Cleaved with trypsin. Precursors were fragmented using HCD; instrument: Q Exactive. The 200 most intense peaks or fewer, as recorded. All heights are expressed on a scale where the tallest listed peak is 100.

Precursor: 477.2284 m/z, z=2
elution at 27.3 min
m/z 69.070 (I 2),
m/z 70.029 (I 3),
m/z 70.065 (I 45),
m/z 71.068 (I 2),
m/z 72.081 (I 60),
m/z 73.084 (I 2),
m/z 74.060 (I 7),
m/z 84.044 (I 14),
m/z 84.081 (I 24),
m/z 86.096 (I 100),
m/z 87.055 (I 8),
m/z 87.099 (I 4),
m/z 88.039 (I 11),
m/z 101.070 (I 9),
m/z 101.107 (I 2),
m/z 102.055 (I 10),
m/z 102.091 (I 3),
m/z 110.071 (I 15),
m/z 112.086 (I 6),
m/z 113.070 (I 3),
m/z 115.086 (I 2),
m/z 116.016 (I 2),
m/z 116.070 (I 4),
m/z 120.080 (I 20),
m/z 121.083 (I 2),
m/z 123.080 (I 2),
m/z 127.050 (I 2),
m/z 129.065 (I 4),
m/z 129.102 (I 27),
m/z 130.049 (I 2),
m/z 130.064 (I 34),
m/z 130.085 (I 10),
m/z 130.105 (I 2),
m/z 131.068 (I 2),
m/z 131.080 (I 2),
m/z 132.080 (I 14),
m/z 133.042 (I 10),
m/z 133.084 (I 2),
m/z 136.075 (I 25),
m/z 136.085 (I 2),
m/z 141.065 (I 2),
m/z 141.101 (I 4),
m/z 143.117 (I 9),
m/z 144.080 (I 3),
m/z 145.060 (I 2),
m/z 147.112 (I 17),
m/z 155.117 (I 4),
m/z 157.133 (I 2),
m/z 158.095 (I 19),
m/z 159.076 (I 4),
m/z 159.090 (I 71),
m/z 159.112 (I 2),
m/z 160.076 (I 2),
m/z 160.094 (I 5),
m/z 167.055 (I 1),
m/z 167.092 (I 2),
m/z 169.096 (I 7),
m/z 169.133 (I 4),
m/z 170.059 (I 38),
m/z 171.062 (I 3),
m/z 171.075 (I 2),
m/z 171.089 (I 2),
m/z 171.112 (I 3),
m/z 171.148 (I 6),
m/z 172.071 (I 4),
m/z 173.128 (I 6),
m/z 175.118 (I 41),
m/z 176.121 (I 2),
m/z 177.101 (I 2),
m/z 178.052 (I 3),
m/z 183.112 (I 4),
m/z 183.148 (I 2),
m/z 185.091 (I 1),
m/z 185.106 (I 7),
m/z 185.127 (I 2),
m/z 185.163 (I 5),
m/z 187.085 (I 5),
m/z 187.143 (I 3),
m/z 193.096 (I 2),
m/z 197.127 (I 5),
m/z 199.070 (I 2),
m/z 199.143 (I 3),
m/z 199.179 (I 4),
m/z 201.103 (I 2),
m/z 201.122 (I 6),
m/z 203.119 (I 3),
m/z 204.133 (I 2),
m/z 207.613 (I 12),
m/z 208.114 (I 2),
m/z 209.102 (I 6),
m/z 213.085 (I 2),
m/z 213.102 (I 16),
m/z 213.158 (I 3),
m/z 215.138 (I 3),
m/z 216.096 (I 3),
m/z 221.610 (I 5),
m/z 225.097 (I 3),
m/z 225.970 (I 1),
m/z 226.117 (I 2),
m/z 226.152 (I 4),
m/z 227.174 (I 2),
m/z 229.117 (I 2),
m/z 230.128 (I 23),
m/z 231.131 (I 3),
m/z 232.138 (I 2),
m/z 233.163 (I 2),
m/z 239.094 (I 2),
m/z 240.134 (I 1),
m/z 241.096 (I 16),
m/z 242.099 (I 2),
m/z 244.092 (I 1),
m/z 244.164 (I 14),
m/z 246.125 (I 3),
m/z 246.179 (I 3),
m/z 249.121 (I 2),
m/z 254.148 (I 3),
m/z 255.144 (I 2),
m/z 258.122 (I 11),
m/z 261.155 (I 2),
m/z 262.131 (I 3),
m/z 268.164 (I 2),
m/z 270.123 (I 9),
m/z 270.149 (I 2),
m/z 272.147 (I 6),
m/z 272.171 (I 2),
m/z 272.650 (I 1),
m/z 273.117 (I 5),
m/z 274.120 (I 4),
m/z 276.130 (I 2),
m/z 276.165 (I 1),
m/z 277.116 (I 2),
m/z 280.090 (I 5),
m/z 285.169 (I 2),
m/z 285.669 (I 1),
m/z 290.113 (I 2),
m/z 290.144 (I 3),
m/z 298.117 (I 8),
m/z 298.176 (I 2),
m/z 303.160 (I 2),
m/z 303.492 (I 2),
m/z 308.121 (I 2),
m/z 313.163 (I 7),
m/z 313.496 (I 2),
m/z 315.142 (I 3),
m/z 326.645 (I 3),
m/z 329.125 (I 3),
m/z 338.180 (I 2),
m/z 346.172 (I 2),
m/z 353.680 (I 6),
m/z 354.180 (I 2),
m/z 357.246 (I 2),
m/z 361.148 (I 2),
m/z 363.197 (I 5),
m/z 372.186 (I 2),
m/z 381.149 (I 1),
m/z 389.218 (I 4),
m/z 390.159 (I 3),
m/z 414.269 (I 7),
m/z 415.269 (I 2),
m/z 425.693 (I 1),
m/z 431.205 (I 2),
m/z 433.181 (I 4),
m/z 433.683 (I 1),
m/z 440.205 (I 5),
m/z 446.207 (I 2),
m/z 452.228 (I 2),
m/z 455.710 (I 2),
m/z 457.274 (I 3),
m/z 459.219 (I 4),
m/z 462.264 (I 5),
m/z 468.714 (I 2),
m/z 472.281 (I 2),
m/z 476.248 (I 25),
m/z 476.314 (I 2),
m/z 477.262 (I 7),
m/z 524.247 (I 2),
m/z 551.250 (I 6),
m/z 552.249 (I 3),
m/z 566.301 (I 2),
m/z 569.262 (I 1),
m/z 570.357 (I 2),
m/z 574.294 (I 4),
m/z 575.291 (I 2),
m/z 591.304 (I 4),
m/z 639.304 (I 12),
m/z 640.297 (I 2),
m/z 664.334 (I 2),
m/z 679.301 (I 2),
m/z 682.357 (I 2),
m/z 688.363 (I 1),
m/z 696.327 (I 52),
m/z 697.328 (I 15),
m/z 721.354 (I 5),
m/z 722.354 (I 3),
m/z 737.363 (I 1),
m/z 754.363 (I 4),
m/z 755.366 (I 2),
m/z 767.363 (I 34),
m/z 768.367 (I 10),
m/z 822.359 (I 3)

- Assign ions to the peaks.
  72.08 = Imm-V | 73.08 = Imm-V isotope | 88.04 = Imm-D | 112.09 = Imm-R-NH3 | 136.08 = Imm-Y | 159.09 = Imm-W | 160.09 = Imm-W isotope | 175.12 = y1 | 176.12 = y1 isotope | 230.13 = a2 | 231.13 = a2 isotope | 258.12 = b2 | 273.12 = y2-NH3 | 290.11 = int GYS-H2O | 290.14 = y2 | 308.12 = int GYS | 315.14 = b3 | 372.19 = y3-NH3 | 459.22 = y4-NH3 | 468.71 = parent-NH3²⁺ | 639.30 = y5 | 679.30 = y6-NH3 | 696.33 = y6 | 697.33 = y6 isotope | 767.36 = y7 | 768.37 = y7 isotope

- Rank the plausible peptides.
  - WAGYSVDR (very strong)

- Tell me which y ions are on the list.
  y1, y2, y5, y6 and y7.